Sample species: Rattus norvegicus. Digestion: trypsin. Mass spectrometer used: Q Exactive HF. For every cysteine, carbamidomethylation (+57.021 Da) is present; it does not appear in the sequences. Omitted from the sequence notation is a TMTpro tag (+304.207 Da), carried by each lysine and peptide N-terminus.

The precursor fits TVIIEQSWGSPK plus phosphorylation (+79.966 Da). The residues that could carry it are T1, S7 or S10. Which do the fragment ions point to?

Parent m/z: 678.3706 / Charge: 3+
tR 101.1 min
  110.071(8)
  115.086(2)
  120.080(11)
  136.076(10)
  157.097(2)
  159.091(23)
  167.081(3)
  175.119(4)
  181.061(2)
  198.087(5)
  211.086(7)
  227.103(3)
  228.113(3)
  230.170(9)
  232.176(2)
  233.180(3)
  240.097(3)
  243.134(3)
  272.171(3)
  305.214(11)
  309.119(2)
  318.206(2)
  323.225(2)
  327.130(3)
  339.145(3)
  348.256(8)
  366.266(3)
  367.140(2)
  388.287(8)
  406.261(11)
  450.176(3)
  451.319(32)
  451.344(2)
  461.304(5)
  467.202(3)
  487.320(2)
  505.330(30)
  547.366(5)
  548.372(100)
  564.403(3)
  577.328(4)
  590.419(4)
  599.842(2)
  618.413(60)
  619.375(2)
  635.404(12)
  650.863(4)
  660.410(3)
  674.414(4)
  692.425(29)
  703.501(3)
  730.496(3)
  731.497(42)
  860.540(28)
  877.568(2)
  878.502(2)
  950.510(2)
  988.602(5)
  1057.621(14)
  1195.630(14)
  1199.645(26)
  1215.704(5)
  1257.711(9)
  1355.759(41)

y3++ at 318.206, y3 at 635.404 and y4 at 692.425 will fit S7 but will not fit S10. It is S7, and not T1, that fits b2 at 505.330, b3 at 618.413 and b4 at 731.497. The location is S7: TVIIEQS[Phospho]WGSPK.

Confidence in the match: confident
Fragment matches: y2 (548.372); b3 (618.413); b4 (731.497); y1 (451.319); b2 (505.330); y4 (692.425); b5 (860.540); imm(W) (159.091); b7-H3PO4 (1057.621); y3 (635.404); intact tag (305.214); b1 (406.261); b6 (988.602); a3 (590.419); y4-H2O (674.414); a4 (703.501); IE internal (243.134); b2-H2O (487.320); y3++ (318.206); y5 (878.502)